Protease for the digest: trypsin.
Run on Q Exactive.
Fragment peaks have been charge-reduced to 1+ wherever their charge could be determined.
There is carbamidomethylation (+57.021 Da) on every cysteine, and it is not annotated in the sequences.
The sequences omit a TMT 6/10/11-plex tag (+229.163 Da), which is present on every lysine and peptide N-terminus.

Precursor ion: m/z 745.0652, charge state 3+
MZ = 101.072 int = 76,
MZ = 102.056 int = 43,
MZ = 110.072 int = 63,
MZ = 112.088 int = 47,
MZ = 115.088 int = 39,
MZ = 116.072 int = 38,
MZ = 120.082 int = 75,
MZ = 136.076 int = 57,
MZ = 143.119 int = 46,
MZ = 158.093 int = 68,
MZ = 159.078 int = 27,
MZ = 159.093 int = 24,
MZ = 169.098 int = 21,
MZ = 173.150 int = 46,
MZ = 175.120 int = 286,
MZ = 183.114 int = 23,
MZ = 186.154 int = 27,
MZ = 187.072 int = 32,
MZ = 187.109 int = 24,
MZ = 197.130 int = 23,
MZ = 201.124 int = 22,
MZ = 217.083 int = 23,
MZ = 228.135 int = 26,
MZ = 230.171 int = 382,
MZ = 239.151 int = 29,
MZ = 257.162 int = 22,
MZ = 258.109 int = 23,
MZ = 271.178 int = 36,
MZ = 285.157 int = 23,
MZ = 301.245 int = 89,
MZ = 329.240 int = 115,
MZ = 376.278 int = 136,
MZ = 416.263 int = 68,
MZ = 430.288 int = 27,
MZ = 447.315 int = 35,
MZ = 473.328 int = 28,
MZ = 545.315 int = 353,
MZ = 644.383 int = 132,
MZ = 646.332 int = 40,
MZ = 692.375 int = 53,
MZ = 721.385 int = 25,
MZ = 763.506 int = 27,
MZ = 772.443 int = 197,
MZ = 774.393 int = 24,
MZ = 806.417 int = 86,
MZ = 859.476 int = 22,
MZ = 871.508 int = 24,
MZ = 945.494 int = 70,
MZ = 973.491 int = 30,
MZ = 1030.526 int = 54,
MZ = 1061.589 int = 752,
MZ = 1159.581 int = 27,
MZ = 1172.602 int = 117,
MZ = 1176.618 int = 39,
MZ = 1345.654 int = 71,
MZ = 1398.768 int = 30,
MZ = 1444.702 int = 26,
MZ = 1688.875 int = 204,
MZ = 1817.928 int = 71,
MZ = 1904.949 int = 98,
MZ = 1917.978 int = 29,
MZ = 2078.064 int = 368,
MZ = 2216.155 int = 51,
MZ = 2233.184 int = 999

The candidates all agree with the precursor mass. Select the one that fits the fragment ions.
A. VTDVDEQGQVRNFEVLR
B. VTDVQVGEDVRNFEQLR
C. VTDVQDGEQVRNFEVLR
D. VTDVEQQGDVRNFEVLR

Candidate B. Matched b and y ion counts: 8 for A, 17 for B, 9 for C and 8 for D.

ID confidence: high
Interpreted peaks: Imm-Q (101.07), Imm-E (102.06), Imm-R-NH3 (112.09), Imm-F (120.08), y1-NH3 (158.09), internal GE-CO (159.08), y1 (175.12), internal GE (187.07), internal TD (217.08), internal VQ (228.14), intact tag (230.17), internal EQ (258.11), y2-NH3 (271.18), internal QVG (285.16), a1 (301.25), b1 (329.24), y3 (416.26), b2 (430.29), b3 (545.32), b4 (644.38), y5 (692.38), b5 (772.44), y6 (806.42), b6 (871.51), y7-NH3 (945.49), b15²⁺ (973.49), y8 (1061.59), y9-NH3 (1159.58), b9 (1172.60), y9 (1176.62), y11-NH3 (1345.65), b13 (1688.88), b14 (1817.93), y16 (1904.95), precursor (2233.18)